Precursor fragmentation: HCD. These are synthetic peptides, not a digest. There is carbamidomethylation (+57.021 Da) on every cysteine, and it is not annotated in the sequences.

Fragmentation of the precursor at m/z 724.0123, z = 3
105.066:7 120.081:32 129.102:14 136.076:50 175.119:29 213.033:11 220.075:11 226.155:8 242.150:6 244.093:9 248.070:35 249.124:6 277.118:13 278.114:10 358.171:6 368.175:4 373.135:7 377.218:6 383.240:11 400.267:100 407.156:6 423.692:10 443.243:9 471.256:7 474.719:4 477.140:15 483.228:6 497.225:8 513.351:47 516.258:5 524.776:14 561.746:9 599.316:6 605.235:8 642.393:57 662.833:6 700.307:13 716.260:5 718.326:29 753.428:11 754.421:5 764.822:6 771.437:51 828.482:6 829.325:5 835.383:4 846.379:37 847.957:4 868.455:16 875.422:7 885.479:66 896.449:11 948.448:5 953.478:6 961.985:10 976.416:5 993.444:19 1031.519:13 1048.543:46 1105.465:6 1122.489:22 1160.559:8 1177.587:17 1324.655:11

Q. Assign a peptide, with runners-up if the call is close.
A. SCNDKLQFEYNEEIPKR [confident]

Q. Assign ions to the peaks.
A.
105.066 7 ?
120.081 32 Imm-F
129.102 14 ?
136.076 50 Imm-Y
175.119 29 y1
213.033 11 ?
220.075 11 a2
226.155 8 internal PK
242.150 6 internal LQ
244.093 9 internal NE
248.070 35 b2
249.124 6 internal FE-28
277.118 13 internal FE
278.114 10 internal YN
358.171 6 internal NDK
368.175 4 ?
373.135 7 internal NEE
377.218 6 y6-18^2
383.240 11 y3-17
400.267 100 y3
407.156 6 internal EYN
423.692 10 b7^2
443.243 9 y7^2
471.256 7 internal NDKL
474.719 4 ?
477.140 15 b4
483.228 6 ?
497.225 8 b8^2
513.351 47 y4
516.258 5 y8-17^2
524.776 14 y8^2
561.746 9 b9^2
599.316 6 ?
605.235 8 b5
642.393 57 y5
662.833 6 y10^2
700.307 13 b11^2
716.260 5 ?
718.326 29 b6
753.428 11 y6-18
754.421 5 ?
764.822 6 b12^2
771.437 51 y6
828.482 6 ?
829.325 5 ?
835.383 4 ?
846.379 37 b7
847.957 4 ?
868.455 16 y7-17
875.422 7 ?
885.479 66 y7
896.449 11 y14-17^2
948.448 5 ?
953.478 6 y15-17^2
961.985 10 y15^2
976.416 5 b8-17
993.444 19 b8
1031.519 13 y8-17
1048.543 46 y8
1105.465 6 b9-17
1122.489 22 b9
1160.559 8 y9-17
1177.587 17 y9
1324.655 11 y10

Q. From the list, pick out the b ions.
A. b2, b4, b5, b6, b7, b8, b9, b11 and b12.